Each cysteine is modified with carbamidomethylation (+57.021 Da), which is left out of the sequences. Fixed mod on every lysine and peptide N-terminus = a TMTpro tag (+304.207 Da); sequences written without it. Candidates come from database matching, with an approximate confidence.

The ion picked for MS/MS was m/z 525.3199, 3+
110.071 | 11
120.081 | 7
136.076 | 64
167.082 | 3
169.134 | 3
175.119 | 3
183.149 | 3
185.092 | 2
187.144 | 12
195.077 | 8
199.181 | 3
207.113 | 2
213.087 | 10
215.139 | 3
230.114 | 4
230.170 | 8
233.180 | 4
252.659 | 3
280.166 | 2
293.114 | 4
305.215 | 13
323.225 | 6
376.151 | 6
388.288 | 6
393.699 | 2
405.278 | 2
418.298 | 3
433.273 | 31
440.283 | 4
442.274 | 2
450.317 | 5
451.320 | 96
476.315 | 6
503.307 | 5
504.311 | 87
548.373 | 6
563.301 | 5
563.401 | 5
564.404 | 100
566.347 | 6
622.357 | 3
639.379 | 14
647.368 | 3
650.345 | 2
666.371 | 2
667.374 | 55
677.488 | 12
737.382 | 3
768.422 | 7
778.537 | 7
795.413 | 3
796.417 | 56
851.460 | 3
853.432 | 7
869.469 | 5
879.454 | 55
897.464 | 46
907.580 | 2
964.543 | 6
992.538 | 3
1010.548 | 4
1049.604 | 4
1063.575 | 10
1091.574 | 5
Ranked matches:
- QAYETILK, very strong
Formula: C60[13C]14H122N12[15N]4O20
Mass error: +0.4 ppm
Matched intensity: 79%
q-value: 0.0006
Species: Rattus norvegicus
Specificity: one end was not made by the enzyme
Assigned peaks: 451.32 y1 +K | 564.40 y2 +L | 677.49 y3 +I | 778.54 y4 +T | 907.58 y5 +E | 433.27 b1 +Q | 504.31 b2 +A | 667.37 b3 +Y | 796.42 b4 +E | 897.46 b5 +T | 1010.55 b6 +I | 650.35 b3-NH3 | 879.45 b5-H2O | 992.54 b6-H2O | 405.28 a1 | 476.32 a2 | 639.38 a3 | 768.42 a4 | 869.47 a5 | 187.14 int TI-CO | 215.14 int TI | 293.11 int YE | 136.08 Imm-Y | 305.22 tag ion

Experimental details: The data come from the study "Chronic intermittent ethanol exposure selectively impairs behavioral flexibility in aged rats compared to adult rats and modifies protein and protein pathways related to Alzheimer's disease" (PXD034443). The sample under study is from Rattus norvegicus. Sample details: material: hippocampus; time: young adult (8 weeks old at start); tmt mix: ethanol gavage and water gavage rats; fraction: 5. The sample was digested using trypsin. Instrument used: Q Exactive HF.